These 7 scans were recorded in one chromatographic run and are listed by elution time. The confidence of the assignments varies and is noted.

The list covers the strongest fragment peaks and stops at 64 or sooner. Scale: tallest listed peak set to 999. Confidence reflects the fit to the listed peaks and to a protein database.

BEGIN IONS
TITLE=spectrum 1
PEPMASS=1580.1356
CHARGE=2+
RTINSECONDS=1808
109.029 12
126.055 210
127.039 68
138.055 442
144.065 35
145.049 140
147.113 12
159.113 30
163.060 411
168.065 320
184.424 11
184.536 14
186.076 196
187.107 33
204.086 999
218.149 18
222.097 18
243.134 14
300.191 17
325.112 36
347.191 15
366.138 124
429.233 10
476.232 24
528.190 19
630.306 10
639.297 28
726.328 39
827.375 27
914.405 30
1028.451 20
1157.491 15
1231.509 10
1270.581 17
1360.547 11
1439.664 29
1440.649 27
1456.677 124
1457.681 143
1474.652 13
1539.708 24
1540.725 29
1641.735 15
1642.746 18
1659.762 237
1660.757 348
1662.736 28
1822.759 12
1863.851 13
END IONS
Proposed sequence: SVLEN(+1702.58)STSYEEAK 0.90
Precursor mass error: +0.8 ppm
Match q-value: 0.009
Peaks accounted for:
138.055	oxonium HexNAc fragment
144.065	oxonium HexNAc fragment
147.113	y1
159.113	a2
168.065	oxonium HexNAc-2H2O
186.076	oxonium HexNAc-H2O
187.107	b2
204.086	oxonium HexNAc
218.149	y2
243.134	int(LE)
300.191	b3
347.191	y3
366.138	oxonium HexHexNAc
429.233	b4
476.232	y4
528.190	oxonium Hex2HexNAc
630.306	b6
639.297	y5
726.328	y6
827.375	y7
914.405	y8
1028.451	y9
1157.491	y10
1270.581	y11
1456.677	Y0
1457.681	Y0 iso1
1659.762	Y1
1660.757	Y1 iso1

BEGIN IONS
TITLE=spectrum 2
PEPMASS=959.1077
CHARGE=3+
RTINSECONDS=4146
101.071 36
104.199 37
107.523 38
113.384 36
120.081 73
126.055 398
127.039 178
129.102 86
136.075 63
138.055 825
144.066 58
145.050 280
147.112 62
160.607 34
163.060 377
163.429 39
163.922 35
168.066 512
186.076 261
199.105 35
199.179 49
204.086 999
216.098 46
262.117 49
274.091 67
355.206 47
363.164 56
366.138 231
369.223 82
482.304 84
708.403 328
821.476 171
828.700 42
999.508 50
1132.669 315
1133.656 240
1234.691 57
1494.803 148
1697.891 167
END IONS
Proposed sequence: N(+1378.48)FTPTILPELPPR selected as M+2 0.90
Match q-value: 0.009
Peaks accounted for:
120.081	imm. F
138.055	oxonium HexNAc fragment
144.066	oxonium HexNAc fragment
168.066	oxonium HexNAc-2H2O
186.076	oxonium HexNAc-H2O
199.105	int(TP)
204.086	oxonium HexNAc
262.117	b2
363.164	b3
366.138	oxonium HexHexNAc
369.223	y3
482.304	y4
708.403	y6
821.476	y7
1132.669	y10
1494.803	Y0
1697.891	Y1

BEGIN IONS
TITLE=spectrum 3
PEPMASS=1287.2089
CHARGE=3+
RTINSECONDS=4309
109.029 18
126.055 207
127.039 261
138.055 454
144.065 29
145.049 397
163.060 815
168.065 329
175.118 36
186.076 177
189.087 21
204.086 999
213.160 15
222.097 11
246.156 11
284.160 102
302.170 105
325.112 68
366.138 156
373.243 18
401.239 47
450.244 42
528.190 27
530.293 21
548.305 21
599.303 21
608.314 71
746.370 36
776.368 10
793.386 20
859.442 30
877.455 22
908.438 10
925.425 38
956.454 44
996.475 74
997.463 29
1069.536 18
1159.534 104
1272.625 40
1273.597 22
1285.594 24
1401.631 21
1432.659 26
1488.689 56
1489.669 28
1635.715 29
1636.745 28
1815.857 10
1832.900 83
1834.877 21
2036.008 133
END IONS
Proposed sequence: TSIVFSEIYAN(+2026.69)GTFGAR 0.90
Precursor mass error: +1.9 ppm
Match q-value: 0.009
Peaks accounted for:
138.055	oxonium HexNAc fragment
144.065	oxonium HexNAc fragment
168.065	oxonium HexNAc-2H2O
175.118	y1
186.076	oxonium HexNAc-H2O
189.087	b2
204.086	oxonium HexNAc
213.160	int(IV)
246.156	y2
284.160	b3-H2O
302.170	b3
366.138	oxonium HexHexNAc
373.243	a4
401.239	b4
450.244	y4
528.190	oxonium Hex2HexNAc
530.293	b5-H2O
548.305	b5
608.314	y6
746.370	b7-H2O
776.368	y8-NH3
793.386	y8
859.442	b8-H2O
877.455	b8
956.454	y9
1069.536	y10
1832.900	Y0
2036.008	Y1

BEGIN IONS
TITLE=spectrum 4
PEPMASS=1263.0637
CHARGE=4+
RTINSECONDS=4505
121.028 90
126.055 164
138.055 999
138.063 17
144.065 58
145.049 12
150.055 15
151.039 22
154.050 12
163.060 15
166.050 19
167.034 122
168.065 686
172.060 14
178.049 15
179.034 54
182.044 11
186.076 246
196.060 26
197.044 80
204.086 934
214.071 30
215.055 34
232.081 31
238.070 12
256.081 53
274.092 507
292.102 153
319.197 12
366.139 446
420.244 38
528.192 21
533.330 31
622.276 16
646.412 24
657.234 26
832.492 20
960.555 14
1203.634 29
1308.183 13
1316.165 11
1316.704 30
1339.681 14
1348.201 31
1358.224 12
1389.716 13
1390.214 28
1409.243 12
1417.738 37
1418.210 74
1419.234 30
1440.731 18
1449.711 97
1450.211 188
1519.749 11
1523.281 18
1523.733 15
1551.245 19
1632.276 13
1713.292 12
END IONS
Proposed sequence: no confident match

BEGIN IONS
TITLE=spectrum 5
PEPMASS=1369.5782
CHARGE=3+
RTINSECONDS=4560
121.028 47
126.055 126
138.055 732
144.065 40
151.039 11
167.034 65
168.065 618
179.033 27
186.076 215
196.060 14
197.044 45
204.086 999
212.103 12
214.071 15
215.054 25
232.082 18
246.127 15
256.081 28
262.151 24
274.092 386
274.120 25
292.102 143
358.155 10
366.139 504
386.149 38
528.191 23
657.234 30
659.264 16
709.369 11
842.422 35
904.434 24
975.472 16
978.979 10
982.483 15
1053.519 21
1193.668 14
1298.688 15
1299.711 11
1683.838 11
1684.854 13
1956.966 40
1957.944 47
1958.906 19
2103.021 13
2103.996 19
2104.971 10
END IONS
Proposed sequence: VC[+71.0371]PNC[+71.0371]PLLAPLN[+2350.8304]DSR selected as M+2 0.90
Peaks accounted for:
138.055	oxonium HexNAc fragment
144.065	oxonium HexNAc fragment
168.065	oxonium HexNAc-2H2O
186.076	oxonium HexNAc-H2O
204.086	oxonium HexNAc
212.103	int(PN)
246.127	a2
262.151	y2
274.092	oxonium NeuAc-H2O
274.120	b2
292.102	oxonium NeuAc
366.139	oxonium HexHexNAc
386.149	int(C[+71.0371]PN)
528.191	oxonium Hex2HexNAc
657.234	oxonium HexHexNAcNeuAc
659.264	b5
709.369	int(PNC[+71.0371]PLL)
978.979	Y1++
982.483	b8
1053.519	b9
2103.021	Y1+Fuc

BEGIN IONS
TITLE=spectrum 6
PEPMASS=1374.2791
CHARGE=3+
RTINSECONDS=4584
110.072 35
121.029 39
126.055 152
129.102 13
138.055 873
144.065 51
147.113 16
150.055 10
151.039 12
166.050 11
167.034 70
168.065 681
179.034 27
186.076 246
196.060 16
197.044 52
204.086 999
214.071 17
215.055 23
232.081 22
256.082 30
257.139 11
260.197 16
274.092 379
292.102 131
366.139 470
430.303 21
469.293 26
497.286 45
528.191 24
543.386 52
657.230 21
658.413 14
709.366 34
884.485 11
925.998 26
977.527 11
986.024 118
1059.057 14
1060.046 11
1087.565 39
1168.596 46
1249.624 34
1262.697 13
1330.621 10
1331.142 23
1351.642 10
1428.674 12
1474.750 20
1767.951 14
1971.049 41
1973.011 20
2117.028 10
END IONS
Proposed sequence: VIFHPDN(+2350.83)STVDIGLIK selected as M+2 0.90
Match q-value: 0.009
Peaks accounted for:
110.072	imm. H
129.102	y1-H2O
138.055	oxonium HexNAc fragment
144.065	oxonium HexNAc fragment
147.113	y1
168.065	oxonium HexNAc-2H2O
186.076	oxonium HexNAc-H2O
204.086	oxonium HexNAc
260.197	y2
274.092	oxonium NeuAc-H2O
292.102	oxonium NeuAc
366.139	oxonium HexHexNAc
430.303	y4
469.293	a4
497.286	b4
528.191	oxonium Hex2HexNAc
543.386	y5
657.230	oxonium HexHexNAcNeuAc
658.413	y6
709.366	b6
884.485	Y0++
986.024	Y1++
1059.057	Y1+Fuc++
1087.565	Y2++
1168.596	Y3++
1249.624	Y4++
1767.951	Y0
1971.049	Y1

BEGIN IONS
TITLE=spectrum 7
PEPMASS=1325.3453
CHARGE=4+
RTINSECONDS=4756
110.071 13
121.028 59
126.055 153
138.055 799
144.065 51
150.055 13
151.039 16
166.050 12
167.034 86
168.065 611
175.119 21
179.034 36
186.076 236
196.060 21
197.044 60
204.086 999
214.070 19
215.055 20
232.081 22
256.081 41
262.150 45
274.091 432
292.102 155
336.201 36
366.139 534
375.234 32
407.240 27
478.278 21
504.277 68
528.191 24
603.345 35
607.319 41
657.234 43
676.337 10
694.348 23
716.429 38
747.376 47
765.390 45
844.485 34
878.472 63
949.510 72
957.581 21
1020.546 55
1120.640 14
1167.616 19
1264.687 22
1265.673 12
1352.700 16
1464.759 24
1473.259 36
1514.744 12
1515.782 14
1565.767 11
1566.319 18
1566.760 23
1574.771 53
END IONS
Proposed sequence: not identified

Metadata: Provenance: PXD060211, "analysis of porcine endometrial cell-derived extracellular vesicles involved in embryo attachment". The sample material stems from Sus scrofa domesticus. EVs isolated from serum-free conditioned medium of primary endometrial cells; proteins separated by 12.5% SDS-PAGE, in-gel trypsin digestion; nano-RP C18 LC (100 min gradient) on Q Exactive Plus, DDA; emPAI quantification. Cleaved with trypsin.